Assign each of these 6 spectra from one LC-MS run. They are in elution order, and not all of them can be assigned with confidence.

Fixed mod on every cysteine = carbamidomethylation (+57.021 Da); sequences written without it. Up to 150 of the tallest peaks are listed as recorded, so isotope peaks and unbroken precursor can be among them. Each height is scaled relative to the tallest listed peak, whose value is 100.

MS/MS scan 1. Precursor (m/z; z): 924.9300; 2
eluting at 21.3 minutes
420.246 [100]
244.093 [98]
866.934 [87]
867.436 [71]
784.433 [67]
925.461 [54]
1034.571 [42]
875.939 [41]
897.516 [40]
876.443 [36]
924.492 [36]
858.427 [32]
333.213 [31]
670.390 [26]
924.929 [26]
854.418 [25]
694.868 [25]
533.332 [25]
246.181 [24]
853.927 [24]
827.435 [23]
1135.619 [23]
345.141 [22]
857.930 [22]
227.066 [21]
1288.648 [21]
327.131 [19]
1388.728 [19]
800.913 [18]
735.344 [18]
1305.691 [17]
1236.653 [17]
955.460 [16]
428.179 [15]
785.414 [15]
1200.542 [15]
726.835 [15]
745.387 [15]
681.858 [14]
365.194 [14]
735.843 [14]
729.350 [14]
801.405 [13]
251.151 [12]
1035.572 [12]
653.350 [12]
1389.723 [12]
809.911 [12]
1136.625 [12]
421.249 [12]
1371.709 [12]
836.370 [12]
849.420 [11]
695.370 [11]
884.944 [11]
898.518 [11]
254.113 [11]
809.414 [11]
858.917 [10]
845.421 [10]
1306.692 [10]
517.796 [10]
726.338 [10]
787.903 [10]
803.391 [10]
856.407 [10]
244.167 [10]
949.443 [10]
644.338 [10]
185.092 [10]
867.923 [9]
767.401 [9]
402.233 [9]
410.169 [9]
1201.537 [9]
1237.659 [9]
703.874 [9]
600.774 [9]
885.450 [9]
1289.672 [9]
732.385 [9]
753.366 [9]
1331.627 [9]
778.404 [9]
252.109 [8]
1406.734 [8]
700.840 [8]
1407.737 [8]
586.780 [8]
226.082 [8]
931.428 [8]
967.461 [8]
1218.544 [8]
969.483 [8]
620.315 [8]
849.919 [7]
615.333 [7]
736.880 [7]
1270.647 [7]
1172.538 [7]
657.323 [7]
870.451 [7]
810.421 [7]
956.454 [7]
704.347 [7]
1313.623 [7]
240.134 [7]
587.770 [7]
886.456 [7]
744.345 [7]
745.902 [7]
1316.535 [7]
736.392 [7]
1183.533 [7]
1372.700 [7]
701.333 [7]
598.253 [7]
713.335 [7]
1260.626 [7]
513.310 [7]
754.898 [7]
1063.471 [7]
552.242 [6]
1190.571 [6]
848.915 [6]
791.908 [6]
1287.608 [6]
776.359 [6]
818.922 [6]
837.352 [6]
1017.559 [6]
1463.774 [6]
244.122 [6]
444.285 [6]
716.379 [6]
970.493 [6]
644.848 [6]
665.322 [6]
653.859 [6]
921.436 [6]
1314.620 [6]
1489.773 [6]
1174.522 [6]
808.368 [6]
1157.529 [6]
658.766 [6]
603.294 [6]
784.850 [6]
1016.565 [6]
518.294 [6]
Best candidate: DQTTS(+79.97)TTHINHISSVK [90%] or DQTTST(+79.97)THINHISSVK [5%]
The doubt is over which residue is modified.
Intensity explained: 45% | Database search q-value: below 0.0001 | Measured neutral mass: 1847.845 Da
Ion assignments (best match):
- b2-H2O, 226.082
- b2-NH3, 227.066
- b2, 244.093
- y2, 246.181
- internal HI, 251.151
- internal NH, 252.109
- b3-H2O, 327.131
- y3, 333.213
- b3, 345.141
- internal HIN, 365.194
- y4-H2O, 402.233
- y4, 420.246
- y4 isotope, 421.249
- b4-H2O, 428.179
- y9^2+, 517.796
- y9^2+ isotope, 518.294
- y5, 533.332
- y6-NH3, 653.350
- b11^2+, 658.766
- y6, 670.390
- y13-H3PO4^2+, 703.874
- y13-NH3^2+, 744.345
- b14-H3PO4^2+, 753.366
- y7-NH3, 767.401
- y7, 784.433
- y14^2+, 803.391
- y15-H2O^2+, 858.427
- y15-NH3^2+, 858.917
- parent-H3PO4^2+, 875.939
- parent-H3PO4^2+ isotope, 876.443
- y8, 897.516
- y8 isotope, 898.518
- parent^2+, 924.929
- b9-H3PO4, 967.461
- y9-H2O, 1016.565
- y9-NH3, 1017.559
- y9, 1034.571
- y9 isotope, 1035.572
- y10, 1135.619
- y10 isotope, 1136.625
- b11-H3PO4, 1218.544
- y11, 1236.653
- y11 isotope, 1237.659
- y12-H3PO4, 1305.691
- y12-H3PO4 isotope, 1306.692
- b11, 1316.535
- b12-H3PO4, 1331.627
- y13-H3PO4, 1406.734
- y13-H3PO4 isotope, 1407.737

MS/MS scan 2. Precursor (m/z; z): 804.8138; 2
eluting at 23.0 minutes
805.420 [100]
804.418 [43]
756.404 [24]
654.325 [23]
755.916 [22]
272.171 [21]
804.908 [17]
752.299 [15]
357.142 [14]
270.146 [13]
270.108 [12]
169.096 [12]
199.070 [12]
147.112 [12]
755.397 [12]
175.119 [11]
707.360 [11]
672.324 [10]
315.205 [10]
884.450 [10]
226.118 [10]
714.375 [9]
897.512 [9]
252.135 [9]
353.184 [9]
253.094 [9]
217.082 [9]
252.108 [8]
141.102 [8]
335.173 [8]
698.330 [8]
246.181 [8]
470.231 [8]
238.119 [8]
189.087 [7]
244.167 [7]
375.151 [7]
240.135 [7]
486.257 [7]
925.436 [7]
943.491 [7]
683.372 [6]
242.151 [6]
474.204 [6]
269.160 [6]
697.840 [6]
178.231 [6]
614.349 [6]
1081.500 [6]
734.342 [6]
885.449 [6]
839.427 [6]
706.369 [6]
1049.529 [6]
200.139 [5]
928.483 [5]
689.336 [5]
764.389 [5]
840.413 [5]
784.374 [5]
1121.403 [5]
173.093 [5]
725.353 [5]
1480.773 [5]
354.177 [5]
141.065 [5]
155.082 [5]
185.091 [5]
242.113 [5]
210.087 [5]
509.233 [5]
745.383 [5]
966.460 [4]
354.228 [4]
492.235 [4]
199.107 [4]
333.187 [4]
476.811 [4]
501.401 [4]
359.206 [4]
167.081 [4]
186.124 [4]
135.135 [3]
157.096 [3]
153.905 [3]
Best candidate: DTASLS(+79.97)TTPSES(+79.97)PR [35%] or DTASLS(+79.97)TTPS(+79.97)ESPR [25%] or DTASLSTT(+79.97)PSES(+79.97)PR [5%] or DTASLS(+79.97)TT(+79.97)PSESPR [5%] or other [30%]
The doubt is over which residue is modified.
Measured neutral mass: 1607.613 Da
Ion assignments (best match):
- y1, 175.119
- a2, 189.087
- b2-H2O, 199.070
- b2, 217.082
- b3-H2O, 270.108
- y2, 272.171
- b4-H2O, 357.142
- b4, 375.151
- y6-H3PO4, 654.325
- y6, 752.299

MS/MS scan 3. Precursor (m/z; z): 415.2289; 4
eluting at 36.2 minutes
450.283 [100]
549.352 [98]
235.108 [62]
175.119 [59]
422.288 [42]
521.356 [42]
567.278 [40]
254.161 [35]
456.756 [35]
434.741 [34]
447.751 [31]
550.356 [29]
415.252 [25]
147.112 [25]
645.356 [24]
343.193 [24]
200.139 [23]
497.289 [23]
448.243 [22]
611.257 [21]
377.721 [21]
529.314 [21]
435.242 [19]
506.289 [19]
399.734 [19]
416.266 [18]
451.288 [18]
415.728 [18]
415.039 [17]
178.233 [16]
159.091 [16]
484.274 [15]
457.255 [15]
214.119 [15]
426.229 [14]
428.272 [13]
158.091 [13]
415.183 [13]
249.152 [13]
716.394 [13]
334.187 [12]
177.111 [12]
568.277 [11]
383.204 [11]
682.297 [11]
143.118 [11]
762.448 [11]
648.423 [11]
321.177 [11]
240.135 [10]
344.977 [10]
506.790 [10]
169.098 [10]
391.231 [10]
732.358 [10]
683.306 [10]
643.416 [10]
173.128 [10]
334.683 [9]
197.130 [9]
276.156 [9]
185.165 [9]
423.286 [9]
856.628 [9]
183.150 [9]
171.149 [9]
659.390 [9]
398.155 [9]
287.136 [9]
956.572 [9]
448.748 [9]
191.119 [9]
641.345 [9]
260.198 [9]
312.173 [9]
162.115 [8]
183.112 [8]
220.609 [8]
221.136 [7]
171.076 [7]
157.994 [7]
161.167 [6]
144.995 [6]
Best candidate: RPPVVVNLSTS(+79.97)PRR [90%]
Intensity explained: 41% | Measured neutral mass: 1656.886 Da
Ion assignments:
- y1-NH3, 158.091
- y1, 175.119
- y4-H3PO4^2+, 249.152
- b2, 254.161
- b3-NH3, 334.187
- y6-H3PO4^2+, 343.193
- y7-H3PO4^2+, 399.734
- a4, 422.288
- y3, 428.272
- b4, 450.283
- b4 isotope, 451.288
- y8-H3PO4^2+, 456.756
- y8-H3PO4^2+ isotope, 457.255
- y4-H3PO4, 497.289
- y9-H3PO4^2+, 506.289
- y9-H3PO4^2+ isotope, 506.790
- a5, 521.356
- b5, 549.352
- b5 isotope, 550.356
- b6, 648.423

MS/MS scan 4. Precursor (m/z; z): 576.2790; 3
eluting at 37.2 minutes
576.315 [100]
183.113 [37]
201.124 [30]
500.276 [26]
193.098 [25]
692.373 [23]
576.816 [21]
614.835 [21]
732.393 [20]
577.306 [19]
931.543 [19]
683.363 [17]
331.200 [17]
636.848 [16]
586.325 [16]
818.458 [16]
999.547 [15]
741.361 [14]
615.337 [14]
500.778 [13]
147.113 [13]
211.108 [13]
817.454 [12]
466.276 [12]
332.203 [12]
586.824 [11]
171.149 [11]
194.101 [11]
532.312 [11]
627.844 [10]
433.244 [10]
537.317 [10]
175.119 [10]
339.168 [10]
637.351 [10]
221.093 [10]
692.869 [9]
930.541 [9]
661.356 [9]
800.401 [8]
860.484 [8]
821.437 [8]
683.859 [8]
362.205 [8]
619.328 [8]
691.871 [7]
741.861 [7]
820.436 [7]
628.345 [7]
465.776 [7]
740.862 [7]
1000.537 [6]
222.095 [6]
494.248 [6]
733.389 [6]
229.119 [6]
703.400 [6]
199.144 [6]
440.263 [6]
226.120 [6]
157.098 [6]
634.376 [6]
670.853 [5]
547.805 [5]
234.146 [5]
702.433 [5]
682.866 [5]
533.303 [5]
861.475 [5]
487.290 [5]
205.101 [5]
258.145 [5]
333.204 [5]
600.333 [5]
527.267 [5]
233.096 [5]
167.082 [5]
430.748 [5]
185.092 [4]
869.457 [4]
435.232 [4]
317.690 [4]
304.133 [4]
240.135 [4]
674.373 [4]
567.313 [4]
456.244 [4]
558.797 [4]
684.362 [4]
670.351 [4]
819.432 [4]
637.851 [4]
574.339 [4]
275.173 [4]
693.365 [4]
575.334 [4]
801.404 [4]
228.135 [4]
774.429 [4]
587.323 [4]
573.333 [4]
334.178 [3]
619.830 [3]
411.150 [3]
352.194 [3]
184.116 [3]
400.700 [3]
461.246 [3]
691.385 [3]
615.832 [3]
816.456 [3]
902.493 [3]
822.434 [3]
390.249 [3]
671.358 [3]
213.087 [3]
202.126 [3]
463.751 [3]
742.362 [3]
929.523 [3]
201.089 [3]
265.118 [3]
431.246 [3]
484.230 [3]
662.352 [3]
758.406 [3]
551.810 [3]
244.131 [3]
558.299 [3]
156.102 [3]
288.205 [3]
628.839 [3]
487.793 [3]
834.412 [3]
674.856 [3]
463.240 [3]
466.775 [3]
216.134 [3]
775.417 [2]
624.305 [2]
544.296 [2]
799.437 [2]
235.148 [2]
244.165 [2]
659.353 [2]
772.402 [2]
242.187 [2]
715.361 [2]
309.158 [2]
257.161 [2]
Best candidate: EVQTS(+79.97)ELKAEVASQK [90%] or EVQT(+79.97)SELKAEVASQK [5%]
The doubt is over which residue is modified.
Intensity explained: 21% | Measured neutral mass: 1725.815 Da
Ion assignments (best match):
- y1, 147.113
- a2, 201.124
- a2 isotope, 202.126
- b2-H2O, 211.108
- b2, 229.119
- y2-H2O, 257.161
- y2-NH3, 258.145
- y2, 275.173
- b3-H2O, 339.168
- y3, 362.205
- y8^2+, 430.748
- y8^2+ isotope, 431.246
- y4, 433.244
- y9^2+, 487.290
- y9^2+ isotope, 487.793
- y5, 532.312
- y10^2+, 551.810
- y11-H3PO4^2+, 586.325
- y11-H3PO4^2+ isotope, 586.824
- y11-H3PO4^2+ 2nd isotope, 587.323
- y12-H3PO4^2+, 636.848
- y12-H3PO4^2+ isotope, 637.351
- y12-H3PO4^2+ 2nd isotope, 637.851
- y6, 661.356
- y7-NH3, 715.361
- y7, 732.393
- y13-H2O^2+, 740.862
- y8, 860.484
Likely interfering peptide: GYLDKLEPSK, 2+, precursor 575.31. Ions: b2 221.093, y2 234.146, y3 331.200, b3 334.178, y7 816.456, b7 819.432

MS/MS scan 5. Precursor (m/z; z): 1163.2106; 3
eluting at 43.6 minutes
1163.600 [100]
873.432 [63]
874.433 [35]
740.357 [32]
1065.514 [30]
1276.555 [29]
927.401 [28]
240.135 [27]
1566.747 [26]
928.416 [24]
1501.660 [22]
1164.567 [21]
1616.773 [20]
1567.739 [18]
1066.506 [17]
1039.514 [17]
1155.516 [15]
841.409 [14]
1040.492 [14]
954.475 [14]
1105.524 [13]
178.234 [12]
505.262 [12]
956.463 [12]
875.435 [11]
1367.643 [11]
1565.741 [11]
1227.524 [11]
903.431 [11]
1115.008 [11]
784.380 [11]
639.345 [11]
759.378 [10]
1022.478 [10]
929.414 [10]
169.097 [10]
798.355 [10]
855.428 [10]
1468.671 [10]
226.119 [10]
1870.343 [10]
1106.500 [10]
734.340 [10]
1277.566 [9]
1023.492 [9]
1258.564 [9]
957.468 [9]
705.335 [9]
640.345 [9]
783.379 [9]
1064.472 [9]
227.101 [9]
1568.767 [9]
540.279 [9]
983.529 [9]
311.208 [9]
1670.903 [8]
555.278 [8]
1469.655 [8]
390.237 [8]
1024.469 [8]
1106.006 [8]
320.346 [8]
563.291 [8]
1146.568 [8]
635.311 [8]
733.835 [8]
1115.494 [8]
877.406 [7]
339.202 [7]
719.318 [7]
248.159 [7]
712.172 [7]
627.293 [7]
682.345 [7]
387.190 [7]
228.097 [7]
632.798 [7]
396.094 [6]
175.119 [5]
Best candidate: AEDGPAKEEPKQADVPAAVTDAAATT(+79.97)PAAEDAATK [60%] or AEDGPAKEEPKQADVPAAVT(+79.97)DAAATTPAAEDAATK [25%] or other [15%]
The doubt is over which residue is modified.
Measured neutral mass: 3486.610 Da
Ion assignments (best match):
- internal GPA, 226.119
- internal PAA, 240.135
- y2, 248.159
- internal VPAA, 339.202
- internal KEE, 387.190
- y4, 390.237
- y5, 505.262
- internal PKQAD, 540.279
- internal PAKEE, 555.278
- internal PKQADV, 639.345
- y7, 705.335
- b14^2+, 733.835
- b14^2+ isotope, 734.340
- b15^2+, 783.379
- b8, 798.355
- y9-H2O, 855.428
- y9, 873.432
- y9 isotope, 874.433
- y9 2nd isotope, 875.435
- b9, 927.401
- y10-H3PO4, 956.463
- y10-H3PO4 isotope, 957.468
- b10, 1024.469
- y11, 1155.516
- b15, 1565.741

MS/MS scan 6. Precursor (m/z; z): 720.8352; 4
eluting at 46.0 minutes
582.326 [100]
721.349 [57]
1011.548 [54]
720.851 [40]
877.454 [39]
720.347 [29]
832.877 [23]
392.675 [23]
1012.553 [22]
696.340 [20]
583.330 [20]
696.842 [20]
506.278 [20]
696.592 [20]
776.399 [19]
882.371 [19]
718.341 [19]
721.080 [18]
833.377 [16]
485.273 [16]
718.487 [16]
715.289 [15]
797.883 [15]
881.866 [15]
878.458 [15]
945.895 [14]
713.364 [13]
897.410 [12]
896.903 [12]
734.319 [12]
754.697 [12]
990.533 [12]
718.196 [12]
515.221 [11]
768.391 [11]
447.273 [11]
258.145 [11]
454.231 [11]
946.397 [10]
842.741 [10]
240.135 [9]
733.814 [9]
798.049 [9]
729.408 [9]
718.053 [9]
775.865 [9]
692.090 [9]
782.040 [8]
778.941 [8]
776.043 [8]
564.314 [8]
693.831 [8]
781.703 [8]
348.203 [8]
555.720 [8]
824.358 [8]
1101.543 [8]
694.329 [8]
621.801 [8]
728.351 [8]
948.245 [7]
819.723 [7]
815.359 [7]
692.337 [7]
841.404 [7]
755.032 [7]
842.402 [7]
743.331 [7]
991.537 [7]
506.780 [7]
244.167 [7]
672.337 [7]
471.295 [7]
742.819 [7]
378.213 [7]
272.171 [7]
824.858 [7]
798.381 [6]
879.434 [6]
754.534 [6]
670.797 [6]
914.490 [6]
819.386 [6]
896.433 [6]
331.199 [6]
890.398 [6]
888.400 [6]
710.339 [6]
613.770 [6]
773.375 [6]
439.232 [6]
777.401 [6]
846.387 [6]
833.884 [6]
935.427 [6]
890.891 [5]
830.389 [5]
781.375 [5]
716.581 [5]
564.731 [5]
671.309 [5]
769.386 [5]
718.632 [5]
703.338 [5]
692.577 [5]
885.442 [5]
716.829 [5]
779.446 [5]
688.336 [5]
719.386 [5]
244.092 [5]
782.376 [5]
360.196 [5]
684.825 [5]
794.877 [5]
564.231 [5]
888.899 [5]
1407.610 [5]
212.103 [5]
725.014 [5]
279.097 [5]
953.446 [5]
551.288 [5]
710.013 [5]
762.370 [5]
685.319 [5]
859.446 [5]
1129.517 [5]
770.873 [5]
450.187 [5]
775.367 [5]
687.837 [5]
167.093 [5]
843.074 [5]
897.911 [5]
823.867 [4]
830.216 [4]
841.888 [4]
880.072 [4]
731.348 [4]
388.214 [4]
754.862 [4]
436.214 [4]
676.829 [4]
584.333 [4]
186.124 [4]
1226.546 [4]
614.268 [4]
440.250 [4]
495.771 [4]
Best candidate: KES(+79.97)LSESRDLDGSYDQLTGHPPGPSK [45%] or KESLS(+79.97)ESRDLDGSYDQLTGHPPGPSK [35%] or KESLSES(+79.97)RDLDGSYDQLTGHPPGPSK [20%]
The doubt is over which residue is modified.
Measured neutral mass: 2879.312 Da
Ion assignments (best match):
- b2-H2O, 240.135
- b2, 258.145
- y3, 331.199
- y7^2+, 360.196
- y9^2+, 439.232
- b4-H3PO4, 440.250
- y5, 485.273
- y10^2+, 495.771
- y11-NH3^2+, 551.288
- y6-H2O, 564.314
- y6, 582.326
- y6 isotope, 583.330
- y6 2nd isotope, 584.333
- b11-H3PO4^2+, 621.801
- b11^2+, 670.797
- b13-H3PO4^2+, 693.831
- b13-H3PO4^2+ isotope, 694.329
- parent-H3PO4^4+, 696.340
- parent-H3PO4^4+ isotope, 696.592
- parent-H3PO4^4+ 2nd isotope, 696.842
- parent-NH3^4+, 716.581
- parent-NH3^4+ isotope, 716.829
- b13-H2O^2+, 733.814
- b13-H2O^2+ isotope, 734.319
- b13^2+, 742.819
- y15-NH3^2+, 762.370
- y15^2+, 770.873
- b14-H3PO4^2+, 775.367
- y8, 776.399
- y8 isotope, 777.401
- b14^2+, 824.358
- b14^2+ isotope, 824.858
- b15-H3PO4^2+, 832.877
- b15-H3PO4^2+ isotope, 833.377
- b15-H3PO4^2+ 2nd isotope, 833.884
- y9-H2O, 859.446
- y9, 877.454
- y9 isotope, 878.458
- b15^2+, 881.866
- b15^2+ isotope, 882.371
- b16-H3PO4^2+, 896.903
- b16-H3PO4^2+ isotope, 897.410
- b16-H3PO4^2+ 2nd isotope, 897.911
- b16^2+, 945.895
- b16^2+ isotope, 946.397
- b17-H3PO4^2+, 953.446
- y10, 990.533
- y10 isotope, 991.537

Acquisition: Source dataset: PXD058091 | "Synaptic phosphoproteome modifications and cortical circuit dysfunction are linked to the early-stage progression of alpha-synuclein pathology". The sample derives from Mus musculus. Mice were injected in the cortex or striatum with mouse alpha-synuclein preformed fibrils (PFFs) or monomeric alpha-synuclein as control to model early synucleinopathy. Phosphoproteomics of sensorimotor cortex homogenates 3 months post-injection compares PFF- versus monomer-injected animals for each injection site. Recorded for this sample: strain: C57; material: sensorimotor cortex homogenate; treatment: monomeric alpha-synuclein (control); time: 3 months post-injection; extract: phosphopeptide enrichment (PolyMAC). Protease: trypsin. Mass spectrometer: Orbitrap Fusion Lumos. Fragmentation method: HCD.